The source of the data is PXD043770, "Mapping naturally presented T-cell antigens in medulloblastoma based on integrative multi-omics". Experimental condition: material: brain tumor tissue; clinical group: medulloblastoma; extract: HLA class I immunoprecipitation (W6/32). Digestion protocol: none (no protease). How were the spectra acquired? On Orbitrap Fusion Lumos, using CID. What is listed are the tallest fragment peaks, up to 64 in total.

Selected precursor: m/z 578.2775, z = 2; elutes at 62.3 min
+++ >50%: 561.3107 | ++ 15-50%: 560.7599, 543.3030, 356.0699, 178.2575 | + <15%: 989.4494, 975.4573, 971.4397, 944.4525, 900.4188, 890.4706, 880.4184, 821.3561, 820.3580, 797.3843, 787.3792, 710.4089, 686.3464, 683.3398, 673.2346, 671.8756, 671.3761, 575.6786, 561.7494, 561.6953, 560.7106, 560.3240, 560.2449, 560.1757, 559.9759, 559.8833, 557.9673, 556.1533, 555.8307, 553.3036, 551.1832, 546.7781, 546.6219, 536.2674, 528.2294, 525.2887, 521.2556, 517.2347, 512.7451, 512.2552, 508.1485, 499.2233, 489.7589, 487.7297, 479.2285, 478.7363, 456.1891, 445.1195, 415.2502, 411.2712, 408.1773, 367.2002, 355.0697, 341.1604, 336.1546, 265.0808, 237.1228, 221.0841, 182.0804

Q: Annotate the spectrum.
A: y1 +Y at 182.0804, y3 +PE at 408.1773, y4 +K at 536.2674, y5 +F at 683.3398, y6 +N at 797.3843, y7 +F at 944.4525, y8²⁺ +P at 521.2556, y8-H2O²⁺ at 512.2552, y8-NH3²⁺ at 512.7451, b3-H2O at 341.1604, b4-NH3 at 456.1891, b8-H2O²⁺ at 478.7363, b8-NH3²⁺ at 479.2285

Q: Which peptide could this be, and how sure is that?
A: NPFNFKPEY [0.99]

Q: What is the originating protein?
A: EPM2A-interacting protein 1 (EPM2AIP1, Q7L775), residues 490 to 498.

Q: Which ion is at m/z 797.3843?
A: The peak at m/z 797.3843 comes from y6, that is, the last 6 residues (NFKPEY), charge 1+.